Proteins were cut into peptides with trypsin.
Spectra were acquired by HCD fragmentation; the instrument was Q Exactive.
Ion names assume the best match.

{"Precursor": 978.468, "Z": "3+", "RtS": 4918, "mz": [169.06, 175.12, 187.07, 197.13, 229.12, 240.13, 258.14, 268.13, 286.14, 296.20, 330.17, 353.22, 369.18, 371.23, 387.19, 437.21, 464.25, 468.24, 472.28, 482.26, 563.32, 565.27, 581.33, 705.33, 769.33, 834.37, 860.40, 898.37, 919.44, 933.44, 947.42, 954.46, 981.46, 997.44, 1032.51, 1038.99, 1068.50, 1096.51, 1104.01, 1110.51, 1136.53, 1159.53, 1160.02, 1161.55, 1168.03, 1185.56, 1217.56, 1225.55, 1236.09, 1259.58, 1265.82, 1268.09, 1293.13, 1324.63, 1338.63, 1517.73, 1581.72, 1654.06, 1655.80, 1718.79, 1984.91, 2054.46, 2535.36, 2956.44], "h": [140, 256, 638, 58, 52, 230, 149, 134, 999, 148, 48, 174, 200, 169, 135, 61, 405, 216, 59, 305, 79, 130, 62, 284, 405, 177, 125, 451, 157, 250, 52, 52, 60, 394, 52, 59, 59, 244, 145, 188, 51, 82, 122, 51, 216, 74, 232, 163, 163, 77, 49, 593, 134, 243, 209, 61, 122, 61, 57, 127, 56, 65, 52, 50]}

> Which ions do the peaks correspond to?
y1 at 175.12 | y3 at 437.21 | y4 at 565.27 | y6 at 769.33 | y7 at 898.37 | y8 at 997.44 | y9 at 1096.51 | y10 at 1225.55 | y11 at 1338.63 | y13 at 1581.72 | y14 at 1718.79 | y18(2+) at 1038.99 | y20(2+) at 1168.03 | y21(2+) at 1217.56 | y22(2+) at 1268.09 | y23(2+) at 1324.63 | b2 at 187.07 | b3 at 286.14 | b17(2+) at 919.44 | y6-64 at 705.33 | y7-64 at 834.37 | y8-64 at 933.44 | y9-64 at 1032.51 | y10-64 at 1161.55 | y13-64 at 1517.73 | y21-64(2+) at 1185.56 | y22-64(2+) at 1236.09 | y22-17(2+) at 1259.58 | b2-18 at 169.06 | b3-18 at 268.13 | b5-18 at 482.26 | b6-18 at 581.33 | a3 at 258.14 | int. VE at 229.12 | int. TVE at 330.17 | int. GVIT at 371.23

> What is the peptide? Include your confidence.
EGVITVEEGTSLHNELEVVEGM(ox)QFDR
ID confidence: 0.99

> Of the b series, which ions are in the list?
b2, b3 and b17.

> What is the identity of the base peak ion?
What appears at m/z 286.14 is b3, namely the first 3 residues (EGV), charge 1+.